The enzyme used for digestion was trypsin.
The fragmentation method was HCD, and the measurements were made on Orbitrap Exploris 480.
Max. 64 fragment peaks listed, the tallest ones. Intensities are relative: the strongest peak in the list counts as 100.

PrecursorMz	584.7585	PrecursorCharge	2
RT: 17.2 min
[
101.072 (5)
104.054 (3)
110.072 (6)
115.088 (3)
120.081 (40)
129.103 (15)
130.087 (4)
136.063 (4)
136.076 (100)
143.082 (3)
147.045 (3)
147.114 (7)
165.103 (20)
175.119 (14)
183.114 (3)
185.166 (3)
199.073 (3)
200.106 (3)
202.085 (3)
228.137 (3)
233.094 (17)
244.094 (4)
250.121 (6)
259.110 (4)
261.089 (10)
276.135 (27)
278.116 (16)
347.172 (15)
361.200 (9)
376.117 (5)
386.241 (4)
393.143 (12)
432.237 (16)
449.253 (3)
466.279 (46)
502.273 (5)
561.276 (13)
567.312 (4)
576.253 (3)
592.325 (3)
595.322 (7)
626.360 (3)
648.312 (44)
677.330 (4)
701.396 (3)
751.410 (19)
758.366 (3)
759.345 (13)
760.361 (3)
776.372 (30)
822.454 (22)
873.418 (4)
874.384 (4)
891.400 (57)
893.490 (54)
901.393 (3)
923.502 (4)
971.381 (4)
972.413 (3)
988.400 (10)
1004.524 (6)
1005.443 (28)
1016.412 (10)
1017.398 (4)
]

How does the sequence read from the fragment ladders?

A precursor at m/z 584.7585 with charge 2+ means a neutral mass of 1167.502 Da.

y series, C-terminal end first, starting from the mass of water plus a proton (19.018):
y1 175.119: +156.101 = R
y2 361.200: +186.081 = W
y3 432.237: +71.037 = A
y4 561.276: +129.039 = E
y5 648.312: +87.036 = S
y6 776.372: +128.060 = Q
y7 891.400: +115.028 = D
y8 1005.443: +114.043 = N
What is left from the last y ion to MH+: 163.07 = Y

The b series goes from the N-terminus, and its starting value is a proton (1.007):
b2 278.116: +277.109 = maybe N + Y; order not shown
b3 393.143: +115.027 = D

The peptide in the match is YNDQSEAWR, at 1167.495 Da by calculation.

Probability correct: 0.99
Fragment assignments:
- Imm-Q, 101.072
- Imm-Y, 136.076
- y(1), 175.119
- int. DQ, 244.094
- a(2), 250.121
- b(2)-NH3, 261.089
- b(2), 278.116
- y(2), 361.200
- b(3)-NH3, 376.117
- b(3), 393.143
- y(3), 432.237
- y(4), 561.276
- y(5), 648.312
- y(6)-H2O, 758.366
- y(6)-NH3, 759.345
- y(6), 776.372
- y(7), 891.400
- y(8), 1005.443
Another precursor seems to contribute: FQAAGVEPPPR, charge 2, m/z 584.81; its peaks: b(2) 276.135, b(3) 347.172, y(4) 466.279, y(5) 595.322, y(7) 751.410, y(8) 822.454, y(9) 893.490